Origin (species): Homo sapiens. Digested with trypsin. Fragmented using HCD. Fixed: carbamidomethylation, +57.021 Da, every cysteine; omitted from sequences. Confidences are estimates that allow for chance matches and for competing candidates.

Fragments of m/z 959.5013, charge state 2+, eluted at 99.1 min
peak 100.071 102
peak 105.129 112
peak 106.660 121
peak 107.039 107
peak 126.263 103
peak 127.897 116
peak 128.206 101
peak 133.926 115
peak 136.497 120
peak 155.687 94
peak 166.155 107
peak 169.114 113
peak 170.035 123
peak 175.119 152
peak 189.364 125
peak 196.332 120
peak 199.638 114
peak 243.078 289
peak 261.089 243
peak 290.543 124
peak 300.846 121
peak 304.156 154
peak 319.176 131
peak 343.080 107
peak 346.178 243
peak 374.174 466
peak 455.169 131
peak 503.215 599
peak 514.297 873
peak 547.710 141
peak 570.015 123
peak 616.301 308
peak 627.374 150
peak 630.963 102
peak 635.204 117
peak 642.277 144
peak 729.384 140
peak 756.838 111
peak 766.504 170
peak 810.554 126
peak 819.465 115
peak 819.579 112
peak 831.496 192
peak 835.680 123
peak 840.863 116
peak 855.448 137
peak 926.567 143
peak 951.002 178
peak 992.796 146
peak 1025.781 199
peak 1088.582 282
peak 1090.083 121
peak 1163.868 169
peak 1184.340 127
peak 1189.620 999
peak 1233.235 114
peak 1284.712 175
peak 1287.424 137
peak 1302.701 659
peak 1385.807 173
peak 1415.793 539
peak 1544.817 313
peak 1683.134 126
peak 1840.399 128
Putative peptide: [+42.0106]-M[+15.9949]ALELLTQEFGIPIER (99%)
Chemical formula: C86H140N20O27S
Error: -1.9 ppm
From protein: Alanine--tRNA ligase, cytoplasmic (AARS1, P49588)
Protein positions: 117-132
Observed mass: 1916.988 Da
Stretches of unproven order: M1-A2, Q8-I12, P13-E15
Fragment matches:
peak 100.071 102 ?
peak 105.129 112 ?
peak 106.660 121 ?
peak 107.039 107 ?
peak 126.263 103 ?
peak 127.897 116 ?
peak 128.206 101 ?
peak 133.926 115 ?
peak 136.497 120 ?
peak 155.687 94 ?
peak 166.155 107 ?
peak 169.114 113 ?
peak 170.035 123 ?
peak 175.119 152 y1
peak 189.364 125 ?
peak 196.332 120 ?
peak 199.638 114 ?
peak 243.078 289 b2-H2O
peak 261.089 243 b2
peak 290.543 124 ?
peak 300.846 121 ?
peak 304.156 154 ?
peak 319.176 131 ?
peak 343.080 107 ?
peak 346.178 243 a3
peak 374.174 466 b3
peak 455.169 131 ?
peak 503.215 599 b4
peak 514.297 873 y4
peak 547.710 141 ?
peak 570.015 123 ?
peak 616.301 308 b5
peak 627.374 150 ?
peak 630.963 102 ?
peak 635.204 117 ?
peak 642.277 144 ?
peak 729.384 140 b6
peak 756.838 111 ?
peak 766.504 170 ?
peak 810.554 126 ?
peak 819.465 115 ?
peak 819.579 112 ?
peak 831.496 192 ?
peak 835.680 123 ?
peak 840.863 116 ?
peak 855.448 137 ?
peak 926.567 143 ?
peak 951.002 178 ?
peak 992.796 146 ?
peak 1025.781 199 ?
peak 1088.582 282 y9
peak 1090.083 121 ?
peak 1163.868 169 ?
peak 1184.340 127 ?
peak 1189.620 999 y10
peak 1233.235 114 ?
peak 1284.712 175 ?
peak 1287.424 137 ?
peak 1302.701 659 y11
peak 1385.807 173 ?
peak 1415.793 539 y12
peak 1544.817 313 y13
peak 1683.134 126 ?
peak 1840.399 128 ?